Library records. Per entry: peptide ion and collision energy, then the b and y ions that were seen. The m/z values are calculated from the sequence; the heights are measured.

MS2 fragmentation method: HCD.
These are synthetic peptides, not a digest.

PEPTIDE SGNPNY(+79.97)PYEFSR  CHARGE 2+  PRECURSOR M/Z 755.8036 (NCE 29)
175.12 / 0.010 (y1)
259.10 / 0.030 (b3)
262.15 / 0.020 (y2)
356.16 / 0.010 (b4)
409.22 / 0.050 (y3)
538.26 / 0.020 (y4)
578.23 / 0.010 (y8 2+)
626.76 / 1.000 (y9 2+)
683.78 / 0.040 (y10 2+)
701.33 / 0.020 (y5)
713.23 / 0.070 (b6)
798.38 / 0.340 (y6)
1041.41 / 0.110 (y7)
1155.45 / 0.050 (y8)
1252.50 / 0.120 (y9)

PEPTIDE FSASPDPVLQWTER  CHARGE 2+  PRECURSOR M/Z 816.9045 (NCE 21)
175.12 / 0.050 (y1)
235.11 / 0.140 (b2)
304.16 / 0.040 (y2)
306.14 / 0.110 (b3)
393.18 / 0.650 (b4)
405.21 / 0.110 (y3)
490.23 / 0.030 (b5)
514.78 / 0.090 (y8 2+)
572.29 / 0.020 (y9 2+)
591.29 / 0.200 (y4)
605.26 / 0.230 (b6)
620.82 / 1.000 (y10 2+)
664.34 / 0.520 (y11 2+)
699.85 / 0.260 (y12 2+)
719.35 / 0.190 (y5)
743.37 / 0.080 (y13 2+)
801.38 / 0.080 (b8)
832.43 / 0.170 (y6)
914.46 / 0.060 (b9)
931.50 / 0.020 (y7)
1028.55 / 0.350 (y8)
1042.52 / 0.060 (b10)
1143.58 / 0.050 (y9)
1228.60 / 0.030 (b11)
1240.63 / 0.770 (y10)
1327.66 / 0.090 (y11)
1398.70 / 0.030 (y12)

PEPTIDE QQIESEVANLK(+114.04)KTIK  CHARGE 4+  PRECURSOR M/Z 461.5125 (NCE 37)
147.11 / 0.800 (y1)
257.12 / 0.720 (b2)
260.20 / 0.240 (y2)
361.24 / 0.330 (y3)
370.21 / 0.480 (b3)
422.78 / 0.300 (y6 2+)
479.81 / 0.480 (y7 2+)
489.34 / 0.420 (y4)
499.25 / 0.200 (b4)
515.32 / 1.000 (y8 2+)
564.86 / 0.480 (y9 2+)
586.28 / 0.120 (b5)
629.38 / 0.060 (y10 2+)
672.90 / 0.070 (y11 2+)
715.33 / 0.090 (b6)
731.48 / 0.660 (y5)
844.56 / 0.380 (y6)
958.60 / 0.250 (y7)
1029.64 / 0.170 (y8)

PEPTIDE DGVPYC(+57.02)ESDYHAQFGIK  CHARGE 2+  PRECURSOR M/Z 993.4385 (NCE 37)
147.11 / 0.660 (y1)
173.06 / 0.410 (b2)
260.20 / 0.160 (y2)
272.12 / 0.290 (b3)
317.22 / 0.570 (y3)
369.18 / 0.100 (b4)
464.29 / 0.690 (y4)
592.35 / 0.400 (y5)
663.38 / 1.000 (y6)
727.82 / 0.190 (y12 2+)
800.44 / 0.680 (y7)
809.35 / 0.110 (y13 2+)
857.88 / 0.100 (y14 2+)
963.50 / 0.560 (y8)
1078.53 / 0.130 (y9)
1165.56 / 0.530 (y10)
1294.61 / 0.340 (y11)
1394.53 / 0.060 (b12)
1454.64 / 0.300 (y12)
1617.70 / 0.140 (y13)
1714.75 / 0.130 (y14)